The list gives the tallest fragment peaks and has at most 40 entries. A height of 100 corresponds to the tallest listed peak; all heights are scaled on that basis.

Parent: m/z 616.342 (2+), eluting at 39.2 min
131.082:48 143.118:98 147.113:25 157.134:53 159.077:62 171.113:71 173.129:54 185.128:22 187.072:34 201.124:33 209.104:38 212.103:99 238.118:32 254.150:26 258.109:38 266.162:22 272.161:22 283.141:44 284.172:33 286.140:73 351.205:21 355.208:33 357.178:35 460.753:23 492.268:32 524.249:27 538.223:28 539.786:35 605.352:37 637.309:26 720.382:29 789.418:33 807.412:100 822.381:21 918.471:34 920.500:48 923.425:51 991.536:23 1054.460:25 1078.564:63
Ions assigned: {"y7": 789.418, "y8": 918.471, "b2": 201.124, "a2": 173.129}
Peptide call: SIIEEALMGIR (tentative, 60%)

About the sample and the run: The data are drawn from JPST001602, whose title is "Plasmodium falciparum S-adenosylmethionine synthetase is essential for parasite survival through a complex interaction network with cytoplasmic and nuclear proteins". Recorded for this sample: organism: Plasmodium falciparum; strain: NF54; extract: streptavidin pull-down of biotinylated proteins; method: nanoLC-MS/MS Orbitrap Exploris 480 DDA positive mode. enzyme=trypsin. Precursors were fragmented using HCD.